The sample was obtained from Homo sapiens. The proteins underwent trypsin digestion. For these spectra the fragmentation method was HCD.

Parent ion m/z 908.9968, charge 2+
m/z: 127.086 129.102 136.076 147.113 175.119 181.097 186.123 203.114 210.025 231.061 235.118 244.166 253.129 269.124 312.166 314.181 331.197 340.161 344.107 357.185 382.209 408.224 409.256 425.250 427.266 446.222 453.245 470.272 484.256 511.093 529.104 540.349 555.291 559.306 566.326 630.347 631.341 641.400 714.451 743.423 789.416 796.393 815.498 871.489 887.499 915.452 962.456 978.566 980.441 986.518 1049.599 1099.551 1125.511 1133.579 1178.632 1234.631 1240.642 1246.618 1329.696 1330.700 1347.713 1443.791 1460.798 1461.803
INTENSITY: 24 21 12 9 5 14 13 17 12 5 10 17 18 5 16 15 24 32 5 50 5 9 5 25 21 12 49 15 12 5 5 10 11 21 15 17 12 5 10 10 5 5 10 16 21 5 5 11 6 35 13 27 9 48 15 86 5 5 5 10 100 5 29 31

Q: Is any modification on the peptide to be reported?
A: Modified: yes (carbamylation on the N-terminus).

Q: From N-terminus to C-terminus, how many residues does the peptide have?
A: 17 amino acid residues.

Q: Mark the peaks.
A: 129.10: y1-H2O+, 147.11: y1+, 186.12: int GK, 244.17: y2+, 331.20: y3+, 340.16: b4-NH3+, 357.19: b4+, 446.22: y4+, 453.25: b5-NH3+, 470.27: b5+, 559.31: y5+, 566.33: b6-NH3+, 630.35: y6+, 743.42: y7+, 871.49: y8+, 986.52: y9+, 1133.58: y10+, 1234.63: y11+, 1329.70: y12-H2O+, 1330.70: y12-NH3+, 1347.71: y12+, 1460.80: y13+, 1461.80: y13+ M+1

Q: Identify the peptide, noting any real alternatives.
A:
#1 (+43.01)-AGGKILTFDQLALDSPK [90%]
#2 AGGK(+43.01)ILTFDQLALDSPK [5%]

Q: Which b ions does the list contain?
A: b4 and b5.

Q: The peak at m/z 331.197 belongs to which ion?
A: At m/z 331.197 the ion is y3+, which denotes the last 3 residues (SPK), charge 1+.

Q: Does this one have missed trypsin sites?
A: Missed cleavage count: 1; located after K4.

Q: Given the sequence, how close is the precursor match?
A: The m/z should be 908.9938 in theory, so the error is +3.3 ppm.